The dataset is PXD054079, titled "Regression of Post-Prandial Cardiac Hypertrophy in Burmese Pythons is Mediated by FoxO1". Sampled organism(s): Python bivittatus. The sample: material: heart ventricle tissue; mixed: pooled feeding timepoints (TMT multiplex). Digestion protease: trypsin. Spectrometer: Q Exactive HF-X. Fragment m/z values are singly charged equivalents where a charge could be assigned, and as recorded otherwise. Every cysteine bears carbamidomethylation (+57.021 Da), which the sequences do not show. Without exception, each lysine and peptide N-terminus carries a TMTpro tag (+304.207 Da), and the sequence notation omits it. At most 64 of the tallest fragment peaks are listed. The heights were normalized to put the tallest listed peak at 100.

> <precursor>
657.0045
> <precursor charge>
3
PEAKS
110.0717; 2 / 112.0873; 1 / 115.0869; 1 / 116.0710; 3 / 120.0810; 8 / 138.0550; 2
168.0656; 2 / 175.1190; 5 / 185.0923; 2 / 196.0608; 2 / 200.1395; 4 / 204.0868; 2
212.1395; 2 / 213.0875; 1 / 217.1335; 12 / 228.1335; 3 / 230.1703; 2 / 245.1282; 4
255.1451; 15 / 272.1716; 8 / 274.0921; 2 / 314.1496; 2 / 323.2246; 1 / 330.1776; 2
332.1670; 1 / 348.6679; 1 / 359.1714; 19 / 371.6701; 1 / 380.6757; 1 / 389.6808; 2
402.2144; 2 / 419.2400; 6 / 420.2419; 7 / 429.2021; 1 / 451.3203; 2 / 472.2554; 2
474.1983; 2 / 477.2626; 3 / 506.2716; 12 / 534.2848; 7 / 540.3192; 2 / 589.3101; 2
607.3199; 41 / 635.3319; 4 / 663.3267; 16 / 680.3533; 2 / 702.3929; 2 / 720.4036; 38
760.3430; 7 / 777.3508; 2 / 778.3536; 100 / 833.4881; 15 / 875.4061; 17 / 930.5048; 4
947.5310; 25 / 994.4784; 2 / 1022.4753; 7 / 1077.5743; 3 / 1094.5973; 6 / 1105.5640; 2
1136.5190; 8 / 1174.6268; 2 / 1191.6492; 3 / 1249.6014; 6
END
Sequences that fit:
1. DGGEDPFNLLTSFPR (confidence 99%)
Elemental formula: C82[13C]7H134N20[15N]2O28; Theoretical neutral mass: 1967.9913 Da; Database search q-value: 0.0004; Protein's organism: Python bivittatus; Stretches of unproven order: none
Assignments: 112.0873 [imm R-NH3]; 120.0810 [imm F]; 175.1190 [y1]; 185.0923 [DP-CO internal]; 200.1395 [NL-CO internal]; 213.0875 [DP internal]; 228.1335 [NL internal]; 245.1282 [y4-NH3²⁺]; 255.1451 [y2-NH3]; 272.1716 [y2]; 359.1714 [PFN internal]; 402.2144 [y3-NH3]; 419.2400 [y3]; 420.2419 [b1]; 472.2554 [PFNL internal]; 474.1983 [DPFN internal]; 477.2626 [b2]; 506.2716 [y4]; 534.2848 [b3]; 589.3101 [y5-H2O]; 607.3199 [y5]; 635.3319 [a4]; 663.3267 [b4]; 702.3929 [y6-H2O]; 720.4036 [y6]; 760.3430 [b5-H2O]; 778.3536 [b5]; 833.4881 [y7]; 875.4061 [b6]; 930.5048 [y8-NH3]; 947.5310 [y8]; 994.4784 [a7]; 1022.4753 [b7]; 1077.5743 [y9-NH3]; 1094.5973 [y9]; 1136.5190 [b8]; 1174.6268 [y10-NH3]; 1191.6492 [y10]; 1249.6014 [b9]